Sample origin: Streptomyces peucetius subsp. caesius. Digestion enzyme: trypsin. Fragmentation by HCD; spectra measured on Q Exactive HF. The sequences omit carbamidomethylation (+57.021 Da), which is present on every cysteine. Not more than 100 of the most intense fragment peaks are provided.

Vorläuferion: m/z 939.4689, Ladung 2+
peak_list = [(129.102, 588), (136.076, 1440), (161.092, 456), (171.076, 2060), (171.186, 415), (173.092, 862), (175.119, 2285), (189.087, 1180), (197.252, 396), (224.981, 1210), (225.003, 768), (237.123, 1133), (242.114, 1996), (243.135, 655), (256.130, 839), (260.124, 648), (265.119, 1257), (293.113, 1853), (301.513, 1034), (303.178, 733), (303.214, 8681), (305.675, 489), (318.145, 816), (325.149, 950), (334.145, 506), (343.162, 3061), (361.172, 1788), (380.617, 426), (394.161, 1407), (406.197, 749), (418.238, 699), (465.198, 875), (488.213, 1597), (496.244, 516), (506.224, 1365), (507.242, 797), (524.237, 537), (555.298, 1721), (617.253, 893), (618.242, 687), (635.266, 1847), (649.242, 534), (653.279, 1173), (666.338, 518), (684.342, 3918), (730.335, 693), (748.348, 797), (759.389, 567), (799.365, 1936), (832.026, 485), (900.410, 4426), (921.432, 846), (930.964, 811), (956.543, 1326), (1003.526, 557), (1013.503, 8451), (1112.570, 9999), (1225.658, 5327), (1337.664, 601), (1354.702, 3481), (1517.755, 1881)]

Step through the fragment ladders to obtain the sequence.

Precursor record: m/z 939.4689 | charge 2+ | neutral mass 1876.923 Da.

The y ions, taken from the C-terminus, build up from water plus a proton (19.018):
y1 175.119: +156.101 = R
y2 303.214: +128.095 = K
y3 418.238: +115.024 = D
y4 555.298: +137.060 = H
y5 684.342: +129.044 = E
y6 799.365: +115.023 = D
y7 900.410: +101.045 = T
y8 1013.503: +113.093 = L/I
y9 1112.570: +99.067 = V
y10 1225.658: +113.088 = L/I
y11 1354.702: +129.044 = E
y12 1517.755: +163.053 = Y
Gap between the last y ion and the whole peptide (MH+): 360.18 = a stretch that the mass alone does not identify

b-ion ladder, read starting at the N-terminus, from a single proton (1.007):
b2 189.087: +188.080 = perhaps G + M, or S + T (order unknown)
b3 260.124: +71.037 = A
b4 361.172: +101.048 = T
b5 524.237: +163.065 = Y
b6 653.279: +129.042 = E

What the steps support is <188.080>ATYELVLTDEHDKR; they leave the rest open. Read L as L or I.

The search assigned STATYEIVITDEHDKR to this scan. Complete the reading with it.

- ST: calculated 188.080, observed 188.080
Total: 1876.917 Da calculated, 1876.923 Da from the precursor.

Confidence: confident, 99%
Fragment matches: 175.119 y1, 303.214 y2, 418.238 y3, 555.298 y4, 684.342 y5, 799.365 y6, 900.410 y7, 1013.503 y8, 1112.570 y9, 1225.658 y10, 1354.702 y11, 1517.755 y12, 759.389 y12(2+), 189.087 b2, 260.124 b3, 361.172 b4, 524.237 b5, 653.279 b6, 666.338 y5-18, 1337.664 y11-17, 171.076 b2-18, 242.114 b3-18, 343.162 b4-18, 506.224 b5-18, 635.266 b6-18, 748.348 b7-18, 161.092 a2, 930.964 p-17(2+), 173.092 int(TA), 237.123 int(TY-28), 243.135 int(EI), 265.119 int(TY), 293.113 int(YE), 394.161 int(TYE), 406.197 int(YEI), 465.198 int(ATYE), 507.242 int(TYEI), 136.076 imm(Y)